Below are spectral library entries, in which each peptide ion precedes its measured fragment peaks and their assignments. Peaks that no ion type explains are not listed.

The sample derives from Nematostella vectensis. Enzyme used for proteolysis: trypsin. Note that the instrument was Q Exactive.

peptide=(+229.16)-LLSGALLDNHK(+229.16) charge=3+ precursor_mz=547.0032
110.071 579 imm. H
229.117 36 internal LD
230.169 801 intact tag
252.108 60 internal NH
315.257 134 a_1
343.252 284 b_1
376.274 758 y_1
456.336 168 b_2
495.321 47 y_2-H2O
513.332 684 y_2
543.367 100 b_3
582.378 49 b_4-H2O
600.388 417 b_4
610.347 145 y_3-NH3
627.374 335 y_3
643.430 200 a_5
671.425 999 b_5
725.373 213 y_4-NH3
742.399 313 y_4
756.513 68 a_6
784.508 440 b_6
838.457 122 y_5-NH3
855.483 138 y_5
897.592 50 b_7
1012.619 120 b_8
1126.663 58 b_9
Reliability: high

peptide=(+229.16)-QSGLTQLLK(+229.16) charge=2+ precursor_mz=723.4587
230.169 999 intact tag
330.233 207 a_1
376.274 586 y_1
417.264 53 a_2
445.260 149 b_2
489.358 277 y_2
502.281 167 b_3
587.370 104 a_4
602.441 189 y_3
615.364 216 b_4
716.412 154 b_5
730.499 120 y_4
816.474 57 a_6
826.459 46 b_6-H2O
831.547 200 y_5
844.468 300 b_6
929.559 42 a_7
944.630 42 y_6
957.553 253 b_7
1001.652 138 y_7
1070.638 173 b_8
1088.684 282 y_8
Reliability: high